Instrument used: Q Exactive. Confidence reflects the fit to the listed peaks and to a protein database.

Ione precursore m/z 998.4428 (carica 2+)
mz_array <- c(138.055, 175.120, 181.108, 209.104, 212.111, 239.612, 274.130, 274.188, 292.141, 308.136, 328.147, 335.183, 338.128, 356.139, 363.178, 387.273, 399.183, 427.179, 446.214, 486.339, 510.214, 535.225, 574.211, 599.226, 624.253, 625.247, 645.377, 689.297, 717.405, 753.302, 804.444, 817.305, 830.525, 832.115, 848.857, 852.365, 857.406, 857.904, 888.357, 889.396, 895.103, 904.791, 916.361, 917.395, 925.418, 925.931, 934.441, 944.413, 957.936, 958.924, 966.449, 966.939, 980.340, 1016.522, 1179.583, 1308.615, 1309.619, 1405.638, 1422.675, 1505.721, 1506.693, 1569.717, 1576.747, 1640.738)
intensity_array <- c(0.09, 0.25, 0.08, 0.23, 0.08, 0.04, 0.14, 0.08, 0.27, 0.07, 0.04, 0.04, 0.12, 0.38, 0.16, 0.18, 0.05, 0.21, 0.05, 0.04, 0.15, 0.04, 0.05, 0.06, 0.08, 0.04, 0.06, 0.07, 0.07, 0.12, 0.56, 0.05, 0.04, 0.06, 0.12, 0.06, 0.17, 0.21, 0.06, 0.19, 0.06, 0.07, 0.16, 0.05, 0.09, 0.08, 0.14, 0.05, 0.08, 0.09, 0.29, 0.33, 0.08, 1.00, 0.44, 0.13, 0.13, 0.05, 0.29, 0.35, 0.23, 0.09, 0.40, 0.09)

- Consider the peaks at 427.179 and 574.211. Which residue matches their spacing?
  It works out to 147.032, which fits methionine (M) with oxidation (residue mass 147.035).

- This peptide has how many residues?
  17 residues in total.

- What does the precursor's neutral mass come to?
  (m/z − 1.00728) × 2 = 1994.871 Da.

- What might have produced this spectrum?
  M(+15.99)AHAM(+15.99)NEYPDSC(+57.02)AVLVR, probability 99%

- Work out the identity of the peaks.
  y(1) 175.120
y(2) 274.188
y(3) 387.273
y(4) 486.339
y(6) 717.405
y(7) 804.444
y(9) 1016.522
y(10) 1179.583
y(11) 1308.615
y(12) 1422.675
y(13) 1569.717
y(14) 1640.738
y(15) 2+ 889.396
b(3) 356.139
b(4) 427.179
b(5) 574.211
b(7) 817.305
b(8) 980.340
y(12)-NH3 1405.638
y(13)-CH4SO 1505.721
y(14)-CH4SO 1576.747
y(15)-CH4SO 2+ 857.406
b(3)-CH4SO 292.141
b(3)-H2O 338.128
b(4)-CH4SO 363.178
b(5)-CH4SO 510.214
b(6)-CH4SO 624.253
b(7)-CH4SO 753.302
b(8)-CH4SO 916.361
a(3) 328.147
a(4) 399.183
p-CH4SO 2+ 966.449
int AH-CO 181.108
int AH 209.104
b(6)-CH4SO isotope 625.247
y(15)-CH4SO 2+ isotope 857.904
p-CH4SO 2+ isotope 966.939
y(11) isotope 1309.619

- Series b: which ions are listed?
  b3, b4, b5, b7 and b8.

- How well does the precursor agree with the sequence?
  The theoretical m/z is 998.4397, which gives an error of +3.1 ppm.

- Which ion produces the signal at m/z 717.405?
  The peak at m/z 717.405 comes from y(6), that is, the last 6 residues (CAVLVR), charge 1+.